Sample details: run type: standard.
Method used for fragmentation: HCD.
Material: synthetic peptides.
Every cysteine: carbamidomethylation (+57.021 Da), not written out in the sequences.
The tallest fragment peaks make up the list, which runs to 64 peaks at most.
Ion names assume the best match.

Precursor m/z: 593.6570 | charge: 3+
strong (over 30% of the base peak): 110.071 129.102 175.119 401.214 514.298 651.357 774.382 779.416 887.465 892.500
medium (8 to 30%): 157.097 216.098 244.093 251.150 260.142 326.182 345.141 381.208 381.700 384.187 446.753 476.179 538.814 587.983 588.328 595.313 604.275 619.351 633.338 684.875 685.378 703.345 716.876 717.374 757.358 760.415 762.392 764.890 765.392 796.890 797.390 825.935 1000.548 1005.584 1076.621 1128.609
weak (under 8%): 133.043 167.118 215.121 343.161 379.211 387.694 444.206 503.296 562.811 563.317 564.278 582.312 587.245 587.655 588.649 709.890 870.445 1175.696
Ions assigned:
m/z 175.119: y1
m/z 401.214: y3
m/z 514.298: y4
m/z 651.357: y5
m/z 326.182: y5++
m/z 779.416: y6
m/z 892.500: y7
m/z 446.753: y7++
m/z 1005.584: y8
m/z 503.296: y8++
m/z 1076.621: y9
m/z 538.814: y9++
m/z 1175.696: y10
m/z 709.890: y12++
m/z 760.415: y13++
m/z 825.935: y14++
m/z 260.142: b2
m/z 604.275: b5
m/z 703.345: b6
m/z 774.382: b7
m/z 387.694: b7++
m/z 887.465: b8
m/z 1000.548: b9
m/z 1128.609: b10
m/z 633.338: b11++
m/z 384.187: y3-NH3
m/z 762.392: y6-NH3
m/z 381.208: y6-H2O++
m/z 381.700: y6-NH3++
m/z 587.245: b5-NH3
m/z 757.358: b7-NH3
m/z 870.445: b8-NH3
m/z 587.655: parent-H2O+++
m/z 587.983: parent-NH3+++
m/z 216.098: TN internal
m/z 244.093: NE internal
m/z 251.150: HL internal
m/z 343.161: NEV internal
m/z 345.141: TNE internal
m/z 379.211: LQH internal
m/z 444.206: TNEV internal
m/z 476.179: MTNE internal
m/z 110.071: imm(H)
Peptide: KMTNEVAILQHLPER (near certain, 99%)
Molecular formula: C77H131N23O23S; Explained intensity: 77%; Cleavages seen: 12 of 14